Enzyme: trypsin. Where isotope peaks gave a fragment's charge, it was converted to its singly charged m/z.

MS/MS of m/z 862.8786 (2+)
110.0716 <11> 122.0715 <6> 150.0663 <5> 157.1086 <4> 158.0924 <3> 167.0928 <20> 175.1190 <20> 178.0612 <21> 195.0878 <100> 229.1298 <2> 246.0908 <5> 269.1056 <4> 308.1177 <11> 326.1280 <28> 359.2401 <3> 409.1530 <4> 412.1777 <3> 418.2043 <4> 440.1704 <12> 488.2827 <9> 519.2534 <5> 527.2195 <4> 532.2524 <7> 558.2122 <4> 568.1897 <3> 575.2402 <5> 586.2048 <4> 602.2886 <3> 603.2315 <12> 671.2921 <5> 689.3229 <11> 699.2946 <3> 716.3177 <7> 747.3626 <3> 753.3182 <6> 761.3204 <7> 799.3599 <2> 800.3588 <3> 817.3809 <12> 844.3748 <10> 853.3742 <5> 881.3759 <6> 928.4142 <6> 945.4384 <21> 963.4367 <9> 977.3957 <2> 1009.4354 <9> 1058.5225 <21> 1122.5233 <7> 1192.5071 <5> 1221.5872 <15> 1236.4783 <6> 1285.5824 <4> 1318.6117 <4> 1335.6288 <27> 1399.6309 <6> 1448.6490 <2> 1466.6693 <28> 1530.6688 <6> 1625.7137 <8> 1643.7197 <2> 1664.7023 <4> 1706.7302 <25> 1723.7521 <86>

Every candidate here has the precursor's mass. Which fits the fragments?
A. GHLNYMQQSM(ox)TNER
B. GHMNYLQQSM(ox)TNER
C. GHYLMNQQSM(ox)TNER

B fits best.

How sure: almost certain
Labelled peaks: H immonium (110.0716), y_1-H2O (157.1086), y_1-NH3 (158.0924), a_2 (167.0928), y_1 (175.1190), b_2 (195.0878), internal-MN (246.0908), internal-HM (269.1056), b_3-H2O (308.1177), b_3 (326.1280), internal-MNY (409.1530), a_4 (412.1777), y_3 (418.2043), b_4 (440.1704), y_4 (519.2534), a_5 (575.2402), b_5-NH3 (586.2048), y_5-CH4SO (602.2886), b_5 (603.2315), y_6-CH4SO (689.3229), b_6-NH3 (699.2946), b_6 (716.3177), y_6 (753.3182), y_7-CH4SO (817.3809), b_7 (844.3748), y_7 (881.3759), y_8-CH4SO (945.4384), y_8 (1009.4354), y_9-CH4SO (1058.5225), y_9 (1122.5233), y_10-CH4SO (1221.5872), y_10 (1285.5824), y_11-CH4SO (1335.6288), y_11 (1399.6309), y_12-CH4SO (1466.6693), y_12 (1530.6688)